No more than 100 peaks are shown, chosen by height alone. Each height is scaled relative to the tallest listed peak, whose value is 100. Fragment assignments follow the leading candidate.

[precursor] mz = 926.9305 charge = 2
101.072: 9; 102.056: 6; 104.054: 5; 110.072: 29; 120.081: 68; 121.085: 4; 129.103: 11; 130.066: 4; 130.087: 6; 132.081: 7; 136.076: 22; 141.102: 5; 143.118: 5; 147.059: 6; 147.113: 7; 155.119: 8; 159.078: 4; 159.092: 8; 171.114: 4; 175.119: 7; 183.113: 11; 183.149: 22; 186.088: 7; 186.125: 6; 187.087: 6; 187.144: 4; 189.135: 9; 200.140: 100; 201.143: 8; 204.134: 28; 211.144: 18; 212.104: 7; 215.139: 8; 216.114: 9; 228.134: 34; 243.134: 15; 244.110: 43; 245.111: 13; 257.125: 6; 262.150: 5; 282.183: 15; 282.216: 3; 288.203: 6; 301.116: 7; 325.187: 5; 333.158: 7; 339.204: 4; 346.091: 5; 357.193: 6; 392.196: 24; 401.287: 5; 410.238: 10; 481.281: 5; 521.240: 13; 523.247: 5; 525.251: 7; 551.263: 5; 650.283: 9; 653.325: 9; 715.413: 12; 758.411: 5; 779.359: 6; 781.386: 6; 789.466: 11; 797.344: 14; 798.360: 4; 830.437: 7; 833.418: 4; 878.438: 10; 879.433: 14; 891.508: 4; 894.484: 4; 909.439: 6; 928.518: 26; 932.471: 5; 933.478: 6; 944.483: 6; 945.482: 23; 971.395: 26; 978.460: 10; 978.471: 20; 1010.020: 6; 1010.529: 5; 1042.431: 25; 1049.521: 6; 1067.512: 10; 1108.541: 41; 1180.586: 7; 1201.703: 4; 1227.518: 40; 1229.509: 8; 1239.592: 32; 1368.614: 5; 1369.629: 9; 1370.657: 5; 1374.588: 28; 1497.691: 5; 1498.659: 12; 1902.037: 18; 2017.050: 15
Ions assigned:
ion	m/z
y1	189.135
y2	288.203
y3	401.287
y6	715.413
y7	830.437
y8	944.483
b2	244.110
b3	357.193
a2	216.114
Q immonium	101.072
E immonium	102.056
M immonium	104.054
Y immonium	136.076
W immonium	159.092
b2 iso1	245.111
Candidate: GWLEEMYNDGEQLVR(+14.02)
Reliability: 0.35

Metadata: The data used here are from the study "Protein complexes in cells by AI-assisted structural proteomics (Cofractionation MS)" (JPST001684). organism=Bacillus subtilis subsp. subtilis str. 168. Sample conditions: strain: 168. The enzyme used for digestion was trypsin. The spectra were recorded on Q Exactive.